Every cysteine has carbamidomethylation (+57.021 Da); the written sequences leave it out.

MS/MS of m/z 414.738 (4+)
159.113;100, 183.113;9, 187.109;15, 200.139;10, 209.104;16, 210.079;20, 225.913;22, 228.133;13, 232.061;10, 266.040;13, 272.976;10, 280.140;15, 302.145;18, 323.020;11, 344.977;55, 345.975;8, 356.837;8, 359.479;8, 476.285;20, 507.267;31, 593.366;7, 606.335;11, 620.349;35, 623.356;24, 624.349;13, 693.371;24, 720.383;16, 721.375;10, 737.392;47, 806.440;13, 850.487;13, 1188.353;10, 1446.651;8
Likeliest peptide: SVAHALNILNFSNKK (confidence 90%)
Modifications: none
Formula: C74H122N22O21
Backbone bonds with an ion: 6 of 14
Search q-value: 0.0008
Neutral mass: 1654.923 Da
Peaks accounted for: 159.11 = a2, 737.39 = y6, 693.37 = b7, 623.36 = y5, 476.29 = y4, 209.10 = internal AH, 187.11 = b2, 280.14 = internal AHA, 850.49 = y7, 806.44 = b8, 228.13 = internal LN, 606.34 = y5-NH3, 200.14 = internal LN-CO

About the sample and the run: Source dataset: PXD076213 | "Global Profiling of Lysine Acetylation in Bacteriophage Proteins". SDS lysis with sonication, acetone precipitation, solubilisation in urea, RapiGest or deoxycholate, reduction and alkylation, trypsin digestion, C18 desalting, PTMScan acetyl-lysine immunoaffinity enrichment, LC-MS/MS on a Q Exactive HF. enzyme=trypsin. Instrument = Q Exactive HF; fragmentation = HCD.